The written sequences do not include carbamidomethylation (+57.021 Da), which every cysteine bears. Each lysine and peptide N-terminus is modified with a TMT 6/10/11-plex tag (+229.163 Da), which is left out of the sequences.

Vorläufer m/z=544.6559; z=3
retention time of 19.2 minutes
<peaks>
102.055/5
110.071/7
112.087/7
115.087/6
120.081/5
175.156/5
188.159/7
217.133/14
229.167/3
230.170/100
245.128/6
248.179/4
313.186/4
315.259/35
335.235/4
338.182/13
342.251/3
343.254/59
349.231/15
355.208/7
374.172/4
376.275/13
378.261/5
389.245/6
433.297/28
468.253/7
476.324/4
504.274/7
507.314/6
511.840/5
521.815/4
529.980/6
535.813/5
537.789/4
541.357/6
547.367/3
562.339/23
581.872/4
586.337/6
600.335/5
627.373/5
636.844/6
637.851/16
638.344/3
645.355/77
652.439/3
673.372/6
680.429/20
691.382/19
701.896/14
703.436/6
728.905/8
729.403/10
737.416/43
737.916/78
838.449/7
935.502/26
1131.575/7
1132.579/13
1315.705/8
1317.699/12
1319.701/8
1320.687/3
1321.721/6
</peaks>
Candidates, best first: {"IPTRPFEEGK": "99%"}
PTMs: only the fixed ones
Calculated mass: 1630.9448 Da
Error: +0.6 ppm
Cleavages seen: 8 of 9
Precursor neutral mass: 1630.946 Da
Residues whose order the peaks leave open: P2-T3
What each peak is:
<peaks>
102.055/5 [Imm-E]
110.071/7 [n/a]
112.087/7 [Imm-R-NH3]
115.087/6 [n/a]
120.081/5 [Imm-F]
175.156/5 [n/a]
188.159/7 [n/a]
217.133/14 [PF-CO internal]
229.167/3 [n/a]
230.170/100 [intact tag]
245.128/6 [PF internal]
248.179/4 [n/a]
313.186/4 [n/a]
315.259/35 [a(1)]
335.235/4 [n/a]
338.182/13 [n/a]
342.251/3 [n/a]
343.254/59 [b(1)]
349.231/15 [b(4)(2+)]
355.208/7 [PTR internal]
374.172/4 [PFE internal]
376.275/13 [y(1)]
378.261/5 [n/a]
389.245/6 [b(5)-NH3(2+)]
433.297/28 [y(2)]
468.253/7 [y(6)(2+)]
476.324/4 [n/a]
504.274/7 [n/a]
507.314/6 [n/a]
511.840/5 [n/a]
521.815/4 [n/a]
529.980/6 [n/a]
535.813/5 [b(7)(2+)]
537.789/4 [y(7)-NH3(2+)]
541.357/6 [b(3)]
547.367/3 [n/a]
562.339/23 [y(3)]
581.872/4 [n/a]
586.337/6 [n/a]
600.335/5 [b(8)(2+)]
627.373/5 [n/a]
636.844/6 [y(9)-NH3(2+)]
637.851/16 [n/a]
638.344/3 [n/a]
645.355/77 [y(9)(2+)]
652.439/3 [n/a]
673.372/6 [y(4)-H2O]
680.429/20 [b(4)-NH3]
691.382/19 [y(4)]
701.896/14 [n/a]
703.436/6 [n/a]
728.905/8 [n/a]
729.403/10 [n/a]
737.416/43 [n/a]
737.916/78 [n/a]
838.449/7 [y(5)]
935.502/26 [y(6)]
1131.575/7 [n/a]
1132.579/13 [n/a]
1315.705/8 [n/a]
1317.699/12 [n/a]
1319.701/8 [n/a]
1320.687/3 [n/a]
1321.721/6 [n/a]
</peaks>

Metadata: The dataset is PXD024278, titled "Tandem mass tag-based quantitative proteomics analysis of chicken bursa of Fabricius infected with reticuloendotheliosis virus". The sample material stems from Gallus gallus. Experimental condition: strain: specific-pathogen-free chicken; material: bursa of Fabricius; fraction: 5. Proteins were digested with trypsin. The spectra come from Q Exactive Plus, and fragmentation was by HCD.